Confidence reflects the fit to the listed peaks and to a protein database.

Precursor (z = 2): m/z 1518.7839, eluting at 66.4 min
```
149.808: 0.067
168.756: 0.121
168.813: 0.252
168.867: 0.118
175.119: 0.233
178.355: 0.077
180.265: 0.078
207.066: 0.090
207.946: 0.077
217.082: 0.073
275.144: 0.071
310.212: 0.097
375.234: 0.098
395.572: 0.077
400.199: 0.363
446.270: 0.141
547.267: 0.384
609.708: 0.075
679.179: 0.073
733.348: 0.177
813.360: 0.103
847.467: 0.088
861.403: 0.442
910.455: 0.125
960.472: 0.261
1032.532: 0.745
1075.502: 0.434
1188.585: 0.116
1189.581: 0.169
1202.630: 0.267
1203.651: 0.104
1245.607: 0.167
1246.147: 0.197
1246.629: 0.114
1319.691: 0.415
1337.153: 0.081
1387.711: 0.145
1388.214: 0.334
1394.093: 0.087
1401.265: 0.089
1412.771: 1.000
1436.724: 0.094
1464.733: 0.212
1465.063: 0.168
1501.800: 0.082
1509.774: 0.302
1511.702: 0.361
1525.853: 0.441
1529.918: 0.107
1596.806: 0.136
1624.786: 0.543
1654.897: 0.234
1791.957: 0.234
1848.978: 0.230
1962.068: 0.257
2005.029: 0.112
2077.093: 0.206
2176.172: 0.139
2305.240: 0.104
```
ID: VYHFWQVDLGHELPIGLPNIMMAVTR
Confidence: 99%
Chemical formula: C141H214N36O35S2 | Theoretical neutral mass: 3035.5514 Da | Error: +0.6 ppm | Share of listed intensity explained: 70% | Backbone bonds with an ion: 17 of 25 | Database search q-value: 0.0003 | Order taken from the database: V1-Y2, P14-I15, G16-L17, P18-M22, V24-T25
Fragment assignments: y(1) = 175.119, y(3) = 375.234, b(3) = 400.199, y(4) = 446.270, b(4) = 547.267, b(5) = 733.348, b(6) = 861.403, b(7) = 960.472, y(9) = 1032.532, b(8) = 1075.502, b(9) = 1188.585, b(9) 13C = 1189.581, y(11) = 1202.630, b(10) = 1245.607, y(24)^2 = 1387.711, y(24)^2 13C = 1388.214, y(13) = 1412.771, p-18^2 = 1509.774, b(12) = 1511.702, y(14) = 1525.853, b(13) = 1624.786, y(15) = 1654.897, y(16) = 1791.957, y(17) = 1848.978, y(18) = 1962.068, b(17) = 2005.029, y(19) = 2077.093, y(20) = 2176.172

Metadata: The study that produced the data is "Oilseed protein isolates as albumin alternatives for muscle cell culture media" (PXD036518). Conditions of this sample: organism: Brassica napus; material: rapeseed protein isolate; extract: alkaline extraction, acid precipitation, soluble at pH 7.2, ultrafiltration 3 kDa. The peptides come from proteins digested with trypsin. The measurements used Orbitrap Exploris 480 as the mass spectrometer and HCD for fragmentation.